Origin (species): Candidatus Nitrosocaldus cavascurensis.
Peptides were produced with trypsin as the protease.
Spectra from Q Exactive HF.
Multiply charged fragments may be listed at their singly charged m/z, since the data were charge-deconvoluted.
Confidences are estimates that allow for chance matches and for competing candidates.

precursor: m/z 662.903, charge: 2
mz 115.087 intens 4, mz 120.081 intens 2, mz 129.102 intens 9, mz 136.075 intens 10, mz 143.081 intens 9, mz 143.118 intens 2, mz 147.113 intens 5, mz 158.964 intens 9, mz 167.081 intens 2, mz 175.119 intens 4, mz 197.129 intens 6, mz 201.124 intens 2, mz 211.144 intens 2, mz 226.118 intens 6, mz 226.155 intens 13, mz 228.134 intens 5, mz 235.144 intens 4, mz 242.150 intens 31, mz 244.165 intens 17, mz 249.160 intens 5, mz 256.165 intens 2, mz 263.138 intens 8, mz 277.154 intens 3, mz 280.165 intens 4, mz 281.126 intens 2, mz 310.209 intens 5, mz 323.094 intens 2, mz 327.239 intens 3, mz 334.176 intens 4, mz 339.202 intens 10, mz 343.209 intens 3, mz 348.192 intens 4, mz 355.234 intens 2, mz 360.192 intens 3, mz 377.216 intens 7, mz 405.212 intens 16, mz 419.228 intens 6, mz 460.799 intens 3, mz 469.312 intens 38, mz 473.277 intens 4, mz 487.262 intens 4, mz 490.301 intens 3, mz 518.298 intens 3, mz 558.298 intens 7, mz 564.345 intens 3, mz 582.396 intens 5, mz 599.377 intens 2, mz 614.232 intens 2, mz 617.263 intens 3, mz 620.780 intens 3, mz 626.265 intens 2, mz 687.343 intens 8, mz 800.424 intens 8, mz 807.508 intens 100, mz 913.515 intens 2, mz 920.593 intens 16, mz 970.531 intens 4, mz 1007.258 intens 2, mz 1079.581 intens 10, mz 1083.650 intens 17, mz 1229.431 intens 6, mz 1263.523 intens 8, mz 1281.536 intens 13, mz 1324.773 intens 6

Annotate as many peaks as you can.
147.11 [y1 +K], 244.17 [y2 +P], 469.31 [y4 +PK], 582.40 [y5 +I], 807.51 [y7 +PQ], 920.59 [y8 +L], 460.80 [y8 2+], 1083.65 [y9 +Y], 143.08 [b2 +AA], 242.15 [b3 +V], 405.21 [b4 +Y], 518.30 [b5 +L], 129.10 [y1-H2O], 226.16 [y2-H2O], 355.23 [y3-NH3], 115.09 [a2], 377.22 [a4], 490.30 [a5], 211.14 [internal LP], 226.12 [internal PQ], 235.14 [internal VY-CO], 249.16 [internal YL-CO], 263.14 [internal VY], 277.15 [internal YL], 334.18 [internal AVY], 339.20 [internal LPQ], 473.28 [internal VYLP], 564.35 [internal PQIPK], 136.08 [immonium Y]

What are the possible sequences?
AAVYLPQIPKPK (99%)

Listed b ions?
b2, b3, b4 and b5.